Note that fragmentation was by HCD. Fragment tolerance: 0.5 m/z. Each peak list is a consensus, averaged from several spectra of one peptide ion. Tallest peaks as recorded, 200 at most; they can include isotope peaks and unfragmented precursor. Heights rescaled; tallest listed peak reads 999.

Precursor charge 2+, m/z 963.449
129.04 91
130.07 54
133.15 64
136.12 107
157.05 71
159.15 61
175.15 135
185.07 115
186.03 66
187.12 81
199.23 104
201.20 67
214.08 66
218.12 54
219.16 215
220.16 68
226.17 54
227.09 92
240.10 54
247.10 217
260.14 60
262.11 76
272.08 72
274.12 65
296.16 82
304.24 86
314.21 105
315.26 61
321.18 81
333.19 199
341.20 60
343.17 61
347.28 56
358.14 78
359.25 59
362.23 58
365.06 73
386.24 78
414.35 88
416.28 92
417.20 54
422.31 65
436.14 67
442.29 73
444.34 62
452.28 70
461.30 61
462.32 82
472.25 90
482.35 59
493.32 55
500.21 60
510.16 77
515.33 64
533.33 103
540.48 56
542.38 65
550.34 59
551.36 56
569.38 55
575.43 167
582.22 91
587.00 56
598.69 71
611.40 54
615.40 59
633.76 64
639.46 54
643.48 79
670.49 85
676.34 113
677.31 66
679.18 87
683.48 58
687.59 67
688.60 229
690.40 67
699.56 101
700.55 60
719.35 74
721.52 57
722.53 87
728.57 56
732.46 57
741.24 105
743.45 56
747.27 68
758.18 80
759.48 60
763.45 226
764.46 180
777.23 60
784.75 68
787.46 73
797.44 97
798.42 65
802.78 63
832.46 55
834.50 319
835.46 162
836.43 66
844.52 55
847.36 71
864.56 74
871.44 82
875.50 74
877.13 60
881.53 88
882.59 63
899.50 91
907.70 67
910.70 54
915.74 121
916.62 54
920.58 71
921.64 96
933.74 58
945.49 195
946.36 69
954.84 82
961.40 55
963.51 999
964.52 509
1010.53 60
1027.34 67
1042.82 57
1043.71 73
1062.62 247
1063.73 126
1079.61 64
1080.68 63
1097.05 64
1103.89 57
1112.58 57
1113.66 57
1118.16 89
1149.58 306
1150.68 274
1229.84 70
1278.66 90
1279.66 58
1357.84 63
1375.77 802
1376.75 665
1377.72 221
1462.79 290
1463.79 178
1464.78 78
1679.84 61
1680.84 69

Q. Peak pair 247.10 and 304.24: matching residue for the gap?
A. That is a gap of 57.14, so it matches glycine (G) (residue mass 57.02).

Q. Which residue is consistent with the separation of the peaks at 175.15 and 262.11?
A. The two peaks differ by 86.96; this matches serine (S), residue mass 87.03.

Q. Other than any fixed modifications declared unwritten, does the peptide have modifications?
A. Yes. To report: carbamidomethylation on C4.

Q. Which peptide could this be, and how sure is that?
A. VFGC(cam)SPESVEASTLEASR - 99%

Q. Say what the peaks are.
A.
y13: 1375.77
y13 13C: 1376.75
y8: 834.50
y11: 1149.58
y14: 1462.79
y11 13C: 1150.68
y10: 1062.62
y13²⁺: 688.60
y7: 763.45
b2: 247.10
a2: 219.16
y3: 333.19
b9-H2O or y9-H2O: 945.49
y14 13C: 1463.79
y5: 575.43
y8 13C: 835.46
y1: 175.15
y10 13C: 1063.73
y6: 676.34
b5-H2O: 533.33
y12: 1278.66
b3: 304.24
y4: 462.32
y2: 262.11
y16 13C: 1680.84
y6 13C: 677.31
y13-H2O: 1357.84
y4-H2O: 444.34
y16: 1679.84
b7: 777.23
b7-H2O: 759.48
y9²⁺: 482.35
y12 13C: 1279.66

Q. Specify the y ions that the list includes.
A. y1, y2, y3, y4, y5, y6, y7, y8, y9, y10, y11, y12, y13, y14 and y16.

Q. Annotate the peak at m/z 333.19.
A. m/z 333.19 is y3: the last 3 residues (ASR), charge 1+.

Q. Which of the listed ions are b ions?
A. b2, b3 and b7.